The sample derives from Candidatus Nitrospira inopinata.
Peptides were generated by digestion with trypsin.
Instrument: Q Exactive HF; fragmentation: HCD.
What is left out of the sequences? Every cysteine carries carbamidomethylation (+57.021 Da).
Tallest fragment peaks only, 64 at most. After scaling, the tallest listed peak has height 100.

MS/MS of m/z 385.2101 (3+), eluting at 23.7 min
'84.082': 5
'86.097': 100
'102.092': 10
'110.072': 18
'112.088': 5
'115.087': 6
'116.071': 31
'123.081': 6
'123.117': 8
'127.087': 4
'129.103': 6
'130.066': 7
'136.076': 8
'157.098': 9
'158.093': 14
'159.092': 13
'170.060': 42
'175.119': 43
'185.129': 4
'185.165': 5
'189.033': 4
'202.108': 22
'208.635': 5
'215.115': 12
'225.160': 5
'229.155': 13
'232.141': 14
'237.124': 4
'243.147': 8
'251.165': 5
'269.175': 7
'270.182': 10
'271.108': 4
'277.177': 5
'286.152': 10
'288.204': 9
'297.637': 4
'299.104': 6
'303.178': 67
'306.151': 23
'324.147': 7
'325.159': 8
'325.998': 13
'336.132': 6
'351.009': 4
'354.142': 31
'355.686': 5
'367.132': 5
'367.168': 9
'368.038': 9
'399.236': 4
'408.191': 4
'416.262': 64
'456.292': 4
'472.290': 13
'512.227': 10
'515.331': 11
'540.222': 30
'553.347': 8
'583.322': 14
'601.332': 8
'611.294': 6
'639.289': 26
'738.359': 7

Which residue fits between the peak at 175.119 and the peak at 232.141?
Between the peaks lies a gap of 57.022, matching glycine (G), for which the residue mass is 57.021.

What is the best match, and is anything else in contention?
- SEHWVVIAGR [99%]

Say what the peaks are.
y1 175.119 | y2 232.141 | y3 303.178 | y4 416.262 | y4^2 208.635 | y5 515.331 | b3 354.142 | b4 540.222 | b5 639.289 | b6 738.359 | y1-NH3 158.093 | y2-NH3 215.115 | y3-NH3 286.152 | y4-NH3 399.236 | b3-H2O 336.132 | a4 512.227 | a5 611.294 | internal-IA 185.129 | internal-HW 324.147 | imm L/I 86.097 | imm H 110.072 | imm R-NH3 112.088 | imm W 159.092

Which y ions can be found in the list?
y1, y2, y3, y4 and y5.

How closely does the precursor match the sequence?
The calculated m/z equals 385.2086; accordingly, the error equals +3.9 ppm.

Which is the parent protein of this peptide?
mannose-1-phosphate guanylyltransferase (cpsB, A0A0S4KVD1), residues 419 to 428.

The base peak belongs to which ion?
m/z 86.097 is imm L/I: the immonium ion of leucine or isoleucine.